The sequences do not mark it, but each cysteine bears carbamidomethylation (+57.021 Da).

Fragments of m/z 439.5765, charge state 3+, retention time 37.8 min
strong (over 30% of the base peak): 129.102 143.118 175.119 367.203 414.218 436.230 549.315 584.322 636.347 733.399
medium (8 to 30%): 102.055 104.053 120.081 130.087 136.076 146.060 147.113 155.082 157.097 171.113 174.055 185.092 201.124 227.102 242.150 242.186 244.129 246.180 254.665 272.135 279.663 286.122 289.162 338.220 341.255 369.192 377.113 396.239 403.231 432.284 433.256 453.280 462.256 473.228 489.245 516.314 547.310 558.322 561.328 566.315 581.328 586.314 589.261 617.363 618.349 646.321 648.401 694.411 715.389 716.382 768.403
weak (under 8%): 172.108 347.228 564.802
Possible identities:
1. GIKPGMPSIFNR, probability 0.99
Chemical formula: C59H97N17O15S
Calculated mass: 1315.7071 Da
Precursor error: +0.5 ppm
Intensity explained: 54%
From protein: RPA-related protein RADX (RADX, Q6NSI4)
Position in protein: 649-660
Protein's organism: Homo sapiens
Observed mass: 1315.708 Da
Residues the ladder does not order: G1-I2, K3-G5
Labelled peaks: 104.053 (immonium M), 120.081 (immonium F), 143.118 (a2), 155.082 (internal-PG), 157.097 (internal-PS-CO), 171.113 (b2), 175.119 (y1), 185.092 (internal-PS), 201.124 (internal-SI), 242.186 (internal-IK), 272.135 (y2-NH3), 286.122 (internal-PGM), 289.162 (y2), 367.203 (y6++), 414.218 (internal-KPGM), 436.230 (y3), 453.280 (b5), 549.315 (y4), 564.802 (y10-H2O++), 566.315 (b6-H2O), 584.322 (b6), 636.347 (y5), 715.389 (y6-H2O), 733.399 (y6), 768.403 (b8)

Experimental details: Organism: Homo sapiens. The sample: strain: HEK293T; medium: DMEM with 10% fetal calf serum and 2 mM glutamine; method: Q Exactive, HCD, label-free. Proteins were proteolysed with trypsin. The peptide ions were fragmented by HCD.